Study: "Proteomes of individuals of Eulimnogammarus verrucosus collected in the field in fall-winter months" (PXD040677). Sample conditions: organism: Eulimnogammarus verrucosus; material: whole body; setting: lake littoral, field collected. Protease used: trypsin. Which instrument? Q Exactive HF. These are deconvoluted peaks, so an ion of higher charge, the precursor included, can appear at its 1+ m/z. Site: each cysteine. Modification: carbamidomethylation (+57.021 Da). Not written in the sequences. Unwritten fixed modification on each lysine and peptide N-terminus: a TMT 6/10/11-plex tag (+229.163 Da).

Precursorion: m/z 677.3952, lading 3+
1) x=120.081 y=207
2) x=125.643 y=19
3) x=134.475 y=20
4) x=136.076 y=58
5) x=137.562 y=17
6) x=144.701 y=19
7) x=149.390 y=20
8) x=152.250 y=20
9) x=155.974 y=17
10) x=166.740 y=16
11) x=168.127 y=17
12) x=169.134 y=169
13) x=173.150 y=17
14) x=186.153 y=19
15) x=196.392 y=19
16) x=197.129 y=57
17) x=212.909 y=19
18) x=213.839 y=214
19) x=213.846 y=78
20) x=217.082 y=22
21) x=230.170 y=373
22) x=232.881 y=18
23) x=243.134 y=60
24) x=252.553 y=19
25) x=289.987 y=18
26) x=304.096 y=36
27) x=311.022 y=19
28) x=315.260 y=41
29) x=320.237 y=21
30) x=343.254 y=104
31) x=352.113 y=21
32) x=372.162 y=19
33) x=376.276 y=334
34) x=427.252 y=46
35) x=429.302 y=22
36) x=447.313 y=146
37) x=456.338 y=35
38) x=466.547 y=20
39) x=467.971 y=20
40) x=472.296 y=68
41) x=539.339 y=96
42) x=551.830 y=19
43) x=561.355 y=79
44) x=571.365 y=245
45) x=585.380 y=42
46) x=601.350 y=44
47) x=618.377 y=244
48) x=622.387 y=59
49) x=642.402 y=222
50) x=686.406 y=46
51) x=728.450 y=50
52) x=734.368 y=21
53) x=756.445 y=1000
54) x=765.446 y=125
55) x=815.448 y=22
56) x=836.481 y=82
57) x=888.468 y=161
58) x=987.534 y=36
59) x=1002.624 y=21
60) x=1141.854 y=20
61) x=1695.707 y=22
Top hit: ILDANPVLEAFGNAK
Reliability: firm
Monoisotopic mass: 2029.1614 Da
Precursor mass error: +1.2 ppm
Share of listed intensity explained: 71%
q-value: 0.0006
Measured neutral mass: 2029.164 Da
Peak labels: y1 at 376.276 | y2 at 447.313 | y3 at 561.355 | y4 at 618.377 | y5 at 765.446 | y6 at 836.481 | b1 at 343.254 | b2 at 456.338 | b3 at 571.365 | b4 at 642.402 | b5 at 756.445 | y2-18 at 429.302 | y4-17 at 601.350 | a1 at 315.260 | a5 at 728.450 | int PV-28 at 169.134 | int PV at 197.129 | int LE at 243.134 | immonium F at 120.081 | whole tag at 230.170